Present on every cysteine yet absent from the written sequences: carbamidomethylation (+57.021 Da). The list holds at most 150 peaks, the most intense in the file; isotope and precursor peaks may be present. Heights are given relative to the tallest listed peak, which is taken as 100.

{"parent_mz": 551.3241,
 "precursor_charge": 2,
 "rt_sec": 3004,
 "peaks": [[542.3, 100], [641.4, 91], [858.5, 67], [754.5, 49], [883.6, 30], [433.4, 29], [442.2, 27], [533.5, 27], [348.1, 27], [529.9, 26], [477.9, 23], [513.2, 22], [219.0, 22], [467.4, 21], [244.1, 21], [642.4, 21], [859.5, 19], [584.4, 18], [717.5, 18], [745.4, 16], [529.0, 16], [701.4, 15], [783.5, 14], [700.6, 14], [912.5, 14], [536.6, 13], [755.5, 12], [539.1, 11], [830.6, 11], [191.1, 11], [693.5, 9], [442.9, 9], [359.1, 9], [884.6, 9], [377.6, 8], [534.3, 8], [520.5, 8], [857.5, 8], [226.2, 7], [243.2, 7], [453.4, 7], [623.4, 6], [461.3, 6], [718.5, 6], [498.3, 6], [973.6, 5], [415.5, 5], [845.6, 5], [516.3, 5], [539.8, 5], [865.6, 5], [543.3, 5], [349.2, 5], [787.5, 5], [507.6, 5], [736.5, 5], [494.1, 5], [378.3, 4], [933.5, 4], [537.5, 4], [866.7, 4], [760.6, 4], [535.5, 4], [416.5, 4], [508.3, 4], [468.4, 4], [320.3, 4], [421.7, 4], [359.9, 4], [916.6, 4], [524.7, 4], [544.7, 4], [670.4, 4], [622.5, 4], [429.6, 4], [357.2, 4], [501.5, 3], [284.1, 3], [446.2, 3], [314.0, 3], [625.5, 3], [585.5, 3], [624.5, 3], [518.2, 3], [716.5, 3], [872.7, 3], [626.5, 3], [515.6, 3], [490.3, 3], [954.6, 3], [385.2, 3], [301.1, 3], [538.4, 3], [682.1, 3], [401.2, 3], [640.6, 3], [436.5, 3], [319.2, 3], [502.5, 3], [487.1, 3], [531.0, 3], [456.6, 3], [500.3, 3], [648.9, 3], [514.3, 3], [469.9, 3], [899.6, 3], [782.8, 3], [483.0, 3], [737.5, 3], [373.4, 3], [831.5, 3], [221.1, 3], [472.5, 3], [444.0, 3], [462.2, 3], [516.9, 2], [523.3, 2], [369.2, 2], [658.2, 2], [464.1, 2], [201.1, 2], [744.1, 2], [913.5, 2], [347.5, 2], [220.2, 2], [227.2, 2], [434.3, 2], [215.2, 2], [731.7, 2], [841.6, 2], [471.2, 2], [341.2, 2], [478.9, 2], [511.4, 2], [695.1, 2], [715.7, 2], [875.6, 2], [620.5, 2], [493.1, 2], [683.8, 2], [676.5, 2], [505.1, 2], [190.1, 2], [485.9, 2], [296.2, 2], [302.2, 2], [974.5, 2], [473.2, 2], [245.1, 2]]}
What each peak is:
244.1 y2
357.2 y3
513.2 y4
584.4 y5
641.4 y6
754.5 y7
377.6 y7^2
883.6 y8
442.2 y8^2
954.6 y9
477.9 y9^2
219.0 b2
348.1 b3
461.3 b4
518.2 b5
745.4 b7
858.5 b8
226.2 y2-H2O
201.1 b2-H2O
191.1 a2
542.3 precursor-H2O^2
462.2 b4 13C
514.3 y4 13C
585.5 y5 13C
642.4 y6 13C
755.5 y7 13C
859.5 b8 13C
884.6 y8 13C
Top hit: FAELGARIPK
Confidence: 99%
Mods: none
Explained intensity: 50%
Backbone bonds with an ion: 8 of 9
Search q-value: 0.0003
Precursor neutral mass: 1100.634 Da

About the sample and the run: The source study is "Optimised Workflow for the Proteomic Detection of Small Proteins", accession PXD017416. This sample is of Bacillus subtilis subsp. subtilis str. 168 origin. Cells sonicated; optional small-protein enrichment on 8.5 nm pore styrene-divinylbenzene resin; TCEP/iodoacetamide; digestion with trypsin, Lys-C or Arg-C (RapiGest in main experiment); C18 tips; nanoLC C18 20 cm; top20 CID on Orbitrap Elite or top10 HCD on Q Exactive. Proteins were digested with trypsin. Peptides were fragmented with CID. The fragment scans are low resolution (about ±0.5 m/z).